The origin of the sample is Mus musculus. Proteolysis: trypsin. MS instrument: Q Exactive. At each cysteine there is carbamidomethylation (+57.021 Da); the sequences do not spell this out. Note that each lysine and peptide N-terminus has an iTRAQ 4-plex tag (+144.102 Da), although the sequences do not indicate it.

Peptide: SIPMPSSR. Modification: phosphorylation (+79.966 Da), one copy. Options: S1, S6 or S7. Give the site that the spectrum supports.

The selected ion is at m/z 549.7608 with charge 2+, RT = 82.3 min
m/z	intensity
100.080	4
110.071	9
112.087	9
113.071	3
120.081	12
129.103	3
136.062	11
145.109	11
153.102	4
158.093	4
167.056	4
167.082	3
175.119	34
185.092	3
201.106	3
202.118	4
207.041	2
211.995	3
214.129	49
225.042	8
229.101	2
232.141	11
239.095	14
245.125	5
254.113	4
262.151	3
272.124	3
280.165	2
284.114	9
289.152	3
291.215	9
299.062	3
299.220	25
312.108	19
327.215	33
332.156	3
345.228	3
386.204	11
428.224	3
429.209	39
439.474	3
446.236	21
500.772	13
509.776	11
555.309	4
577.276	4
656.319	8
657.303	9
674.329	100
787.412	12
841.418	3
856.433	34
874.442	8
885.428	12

There is a fit between b1+ at 312.108, y4+ at 446.236 and y6+ at 674.329 and S1, and none between b1+ at 312.108, y4+ at 446.236 and y6+ at 674.329 and S6. The ion evidence from b1+ at 312.108, y4+ at 446.236 and y6+ at 674.329 matches a modified S1 and not a modification on S7. The modified residue is S1: S(+79.97)IPMPSSR.

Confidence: 0.99
Annotated peaks: [(112.087, "R-NH3 immonium"), (145.109, "whole tag"), (158.093, "y1-NH3+"), (167.082, "internal PS-H2O"), (175.119, "y1+"), (185.092, "internal PS"), (201.106, "internal PM-CO"), (229.101, "internal PM"), (245.125, "y2-NH3+"), (254.113, "internal PSS-H2O"), (262.151, "y2+"), (272.124, "internal PSS"), (284.114, "a1+"), (312.108, "b1+"), (327.215, "b2-H3PO4+"), (332.156, "y3-NH3+"), (428.224, "y4-H2O+"), (429.209, "y4-NH3+"), (446.236, "y4+"), (500.772, "parent-H3PO4++"), (555.309, "b4-H3PO4+"), (577.276, "y5+"), (656.319, "y6-H2O+"), (657.303, "y6-NH3+"), (674.329, "y6+"), (787.412, "y7+")]